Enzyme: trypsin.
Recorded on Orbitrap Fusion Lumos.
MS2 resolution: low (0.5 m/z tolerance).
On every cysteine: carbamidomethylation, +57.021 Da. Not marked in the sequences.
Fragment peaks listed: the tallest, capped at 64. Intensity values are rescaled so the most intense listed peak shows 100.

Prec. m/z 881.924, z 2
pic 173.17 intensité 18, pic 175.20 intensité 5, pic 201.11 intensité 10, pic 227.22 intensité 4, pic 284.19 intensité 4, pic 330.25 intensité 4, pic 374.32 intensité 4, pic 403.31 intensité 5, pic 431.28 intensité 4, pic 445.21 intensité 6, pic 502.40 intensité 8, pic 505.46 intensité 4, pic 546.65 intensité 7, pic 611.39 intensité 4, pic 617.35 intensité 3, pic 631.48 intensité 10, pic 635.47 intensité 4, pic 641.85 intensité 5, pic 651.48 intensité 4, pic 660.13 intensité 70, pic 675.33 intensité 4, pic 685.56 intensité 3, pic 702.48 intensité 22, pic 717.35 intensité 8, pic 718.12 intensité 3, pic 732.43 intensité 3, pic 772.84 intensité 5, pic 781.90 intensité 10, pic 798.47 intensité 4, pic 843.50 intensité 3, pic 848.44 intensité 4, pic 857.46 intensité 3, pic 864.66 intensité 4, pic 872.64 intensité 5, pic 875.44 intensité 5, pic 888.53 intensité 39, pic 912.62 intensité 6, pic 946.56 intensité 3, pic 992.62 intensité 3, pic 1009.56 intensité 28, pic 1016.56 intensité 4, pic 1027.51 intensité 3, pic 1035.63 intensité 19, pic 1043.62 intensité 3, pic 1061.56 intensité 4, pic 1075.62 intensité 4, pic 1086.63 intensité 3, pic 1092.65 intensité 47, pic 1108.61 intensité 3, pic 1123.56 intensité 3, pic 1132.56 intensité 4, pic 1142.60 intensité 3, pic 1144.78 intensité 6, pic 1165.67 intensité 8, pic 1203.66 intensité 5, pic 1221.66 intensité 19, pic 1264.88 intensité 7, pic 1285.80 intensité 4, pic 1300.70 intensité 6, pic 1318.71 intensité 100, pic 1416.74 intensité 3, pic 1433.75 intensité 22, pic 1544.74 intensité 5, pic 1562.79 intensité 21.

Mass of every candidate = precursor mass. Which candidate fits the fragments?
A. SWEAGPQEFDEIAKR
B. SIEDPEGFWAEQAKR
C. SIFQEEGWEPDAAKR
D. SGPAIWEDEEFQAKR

B (SIEDPEGFWAEQAKR). The b and y ions that match come to 3 for A, 23 for B, 8 for C and 3 for D.

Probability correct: 0.99
Identified fragments: a2 173.17, y1 175.20, b2 201.11, b3 330.25, y3 374.32, b4 445.21, y4 502.40, y10 2+ 611.39, y5 631.48, y11 2+ 660.13, y6 702.48, y13 2+ 781.90, b8-H2O 857.46, b8 875.44, y7 888.53, y8 1035.63, b9-H2O 1043.62, b9 1061.56, y9-NH3 1075.62, y9 1092.65, b10 1132.56, y10-H2O 1203.66, y10 1221.66, y11-H2O 1300.70, y11 1318.71, y12-NH3 1416.74, y12 1433.75, y13-H2O 1544.74, y13 1562.79